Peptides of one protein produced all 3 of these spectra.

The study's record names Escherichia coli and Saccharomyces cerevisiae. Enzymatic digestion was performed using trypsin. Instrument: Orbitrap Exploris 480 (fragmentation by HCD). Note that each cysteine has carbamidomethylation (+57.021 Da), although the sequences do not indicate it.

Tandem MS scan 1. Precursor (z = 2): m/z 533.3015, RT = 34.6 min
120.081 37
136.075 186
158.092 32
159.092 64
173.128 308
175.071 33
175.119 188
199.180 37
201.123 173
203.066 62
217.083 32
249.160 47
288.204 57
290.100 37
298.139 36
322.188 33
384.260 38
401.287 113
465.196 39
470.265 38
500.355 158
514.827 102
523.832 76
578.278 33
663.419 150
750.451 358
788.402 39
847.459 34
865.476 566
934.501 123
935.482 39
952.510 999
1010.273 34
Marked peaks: 175.119 y1 | 288.204 y2 | 401.287 y3 | 500.355 y4 | 663.419 y5 | 750.451 y6 | 865.476 y7 | 952.510 y8 | 201.123 b2 | 158.092 y1-NH3 | 384.260 y3-NH3 | 934.501 y8-H2O | 935.482 y8-NH3 | 298.139 b3-H2O | 173.128 a2 | 175.071 internal SD-CO | 203.066 internal SD | 290.100 internal SDS | 465.196 internal DSYV | 136.075 immonium Y
Top hit: ISDSYVLLR, probability 99%

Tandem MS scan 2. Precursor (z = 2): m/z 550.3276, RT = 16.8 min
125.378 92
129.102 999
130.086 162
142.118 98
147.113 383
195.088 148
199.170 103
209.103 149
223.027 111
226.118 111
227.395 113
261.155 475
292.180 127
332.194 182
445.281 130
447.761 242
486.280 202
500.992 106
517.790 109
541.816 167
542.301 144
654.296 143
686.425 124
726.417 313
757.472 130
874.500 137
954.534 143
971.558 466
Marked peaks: 147.113 y1 | 261.155 y2 | 445.281 y4 | 874.500 y9 | 971.558 y10 | 486.280 y10^2 | 542.301 b6 | 726.417 b8 | 129.102 y1-H2O | 130.086 y1-NH3 | 954.534 y10-NH3 | 541.816 prec-NH3^2
Top hit: KPGSATIALNK, probability 99%

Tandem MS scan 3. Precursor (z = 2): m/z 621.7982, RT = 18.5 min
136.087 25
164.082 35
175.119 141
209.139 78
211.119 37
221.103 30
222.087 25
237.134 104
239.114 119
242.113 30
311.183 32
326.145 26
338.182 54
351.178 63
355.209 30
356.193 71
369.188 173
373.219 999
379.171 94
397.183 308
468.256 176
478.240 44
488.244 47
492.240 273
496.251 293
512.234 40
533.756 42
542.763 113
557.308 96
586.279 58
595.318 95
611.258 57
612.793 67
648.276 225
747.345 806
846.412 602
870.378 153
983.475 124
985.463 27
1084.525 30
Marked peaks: 175.119 y1 | 373.219 y3 | 488.244 y4 | 648.276 y5 | 747.345 y6 | 846.412 y7 | 983.475 y8 | 492.240 y8^2 | 1084.525 y9 | 542.763 y9^2 | 586.279 y10^2 | 397.183 b4 | 496.251 b5 | 595.318 b6 | 870.378 b8 | 355.209 y3-H2O | 356.193 y3-NH3 | 533.756 y9-H2O^2 | 242.113 b3-H2O | 379.171 b4-H2O | 478.240 b5-H2O | 369.188 a4 | 468.256 a5 | 612.793 prec-H2O^2 | 209.139 internal HV-CO | 211.119 internal TH-CO | 221.103 internal TH-H2O | 237.134 internal HV | 239.114 internal TH | 326.145 internal STH | 338.182 internal THV
Top hit: ASTHVVCDPTR, probability 99%

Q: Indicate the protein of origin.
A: SsrA-binding protein (smpB, P0A834, Escherichia coli).

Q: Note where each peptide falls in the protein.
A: KPGSATIALNK (8-18), ISDSYVLLR (51-59), ASTHVVCDPTR (76-86).

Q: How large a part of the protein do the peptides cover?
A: 31/160 residues (19%).